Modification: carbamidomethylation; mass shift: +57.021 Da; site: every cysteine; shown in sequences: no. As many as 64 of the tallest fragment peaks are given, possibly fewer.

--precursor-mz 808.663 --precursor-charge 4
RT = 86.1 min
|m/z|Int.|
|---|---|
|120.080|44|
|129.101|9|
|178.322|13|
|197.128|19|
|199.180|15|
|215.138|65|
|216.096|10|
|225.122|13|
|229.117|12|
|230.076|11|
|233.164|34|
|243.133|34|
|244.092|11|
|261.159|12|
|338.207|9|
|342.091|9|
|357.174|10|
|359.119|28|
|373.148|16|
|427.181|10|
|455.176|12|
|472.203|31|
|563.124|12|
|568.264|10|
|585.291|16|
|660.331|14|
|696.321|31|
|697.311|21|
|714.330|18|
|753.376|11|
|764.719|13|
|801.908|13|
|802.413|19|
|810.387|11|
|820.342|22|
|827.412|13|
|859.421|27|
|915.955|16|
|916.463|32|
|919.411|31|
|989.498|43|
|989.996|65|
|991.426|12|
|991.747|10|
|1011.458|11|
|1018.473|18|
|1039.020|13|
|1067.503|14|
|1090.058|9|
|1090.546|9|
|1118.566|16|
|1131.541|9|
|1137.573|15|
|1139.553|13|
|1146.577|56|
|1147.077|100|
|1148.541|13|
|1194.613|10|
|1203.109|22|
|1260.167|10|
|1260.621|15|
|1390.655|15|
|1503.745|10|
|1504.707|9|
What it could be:
* ELIDNELIGGTVFLDVLNHKEETENYVK | 0.99
PTMs: none
Molecular formula: C144H227N35O49
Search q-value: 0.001
From protein: Putative flavodoxin (MMP0433, Q6M039)
Taxon: Methanococcus maripaludis
Residues the ladder does not order: E1-L2, I3-N5, G9-V12, N18-H19, T23-K28
Fragment assignments:
ion	m/z
imm. F	120.080
y1-H2O	129.101
a2	215.138
internal-GGT	216.096
b2-H2O	225.122
internal-ID	229.117
internal-DN	230.076
internal-FL-CO	233.164
b2	243.133
internal-NE	244.092
internal-FL	261.159
b3-H2O	338.207
internal-NEL	357.174
internal-DNE	359.119
internal-IDNE	472.203
b5-NH3	568.264
b5	585.291
b6-H2O	696.321
b6	714.330
y6	753.376
y20³⁺	764.719
y13²⁺	801.908
y21³⁺	802.413
b7-NH3	810.387
b7	827.412
y14²⁺	859.421
y15²⁺	915.955
y15²⁺ 13C	916.463
y16²⁺	989.498
y16²⁺ 13C	989.996
y8	1011.458
b11-H2O	1137.573
y9	1139.553
y20²⁺	1146.577
y20²⁺ 13C	1147.077
y21-NH3²⁺	1194.613
y21²⁺	1203.109
y11	1390.655
y12	1503.745

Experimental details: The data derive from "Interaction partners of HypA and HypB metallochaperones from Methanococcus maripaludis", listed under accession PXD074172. The material is from Methanococcus maripaludis. Experimental condition: material: Strep-Tactin affinity-purified protein complexes. Cleaved with trypsin. The mass spectrometer was Orbitrap Fusion Lumos.